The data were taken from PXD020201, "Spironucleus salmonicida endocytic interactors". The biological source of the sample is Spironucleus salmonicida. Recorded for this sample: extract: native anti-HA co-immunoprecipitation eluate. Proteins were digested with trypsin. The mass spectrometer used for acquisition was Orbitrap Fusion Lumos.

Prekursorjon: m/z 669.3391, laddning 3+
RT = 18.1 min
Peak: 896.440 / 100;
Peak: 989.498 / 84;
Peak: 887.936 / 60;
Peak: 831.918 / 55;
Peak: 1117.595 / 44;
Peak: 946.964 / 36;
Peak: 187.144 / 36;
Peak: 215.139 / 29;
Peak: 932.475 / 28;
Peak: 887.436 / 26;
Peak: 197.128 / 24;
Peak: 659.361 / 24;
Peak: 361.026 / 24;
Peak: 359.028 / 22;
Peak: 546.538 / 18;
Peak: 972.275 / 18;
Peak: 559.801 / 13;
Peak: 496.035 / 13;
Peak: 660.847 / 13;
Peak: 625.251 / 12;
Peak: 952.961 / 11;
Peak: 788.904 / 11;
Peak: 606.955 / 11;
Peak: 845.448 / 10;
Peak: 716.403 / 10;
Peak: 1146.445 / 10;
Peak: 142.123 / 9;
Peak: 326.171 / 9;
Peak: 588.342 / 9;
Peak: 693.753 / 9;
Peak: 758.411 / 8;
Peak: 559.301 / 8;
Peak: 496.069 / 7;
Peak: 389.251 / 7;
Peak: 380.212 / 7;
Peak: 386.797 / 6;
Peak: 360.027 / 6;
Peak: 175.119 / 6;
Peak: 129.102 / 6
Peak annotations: 175.119 -> y1+, 187.144 -> a2+, 197.128 -> b2-H2O+, 215.139 -> b2+, 326.171 -> b3-H2O+, 389.251 -> y3+, 559.301 -> y10++, 588.342 -> y5+, 659.361 -> y12++, 716.403 -> y6+, 831.918 -> y15++, 845.448 -> y7+, 887.436 -> y16-H2O++, 896.440 -> y16++, 932.475 -> y8+, 946.964 -> y17++, 989.498 -> y9+, 1117.595 -> y10+
Proposed sequence: LTESEESIKGSEQAQTLR 0.99
Explained intensity: 65%; Taxon: Spironucleus salmonicida; Observed mass: 2004.995 Da; Residues whose order the peaks leave open: S4-E6, S7-I8, A14-Q15, T16-L17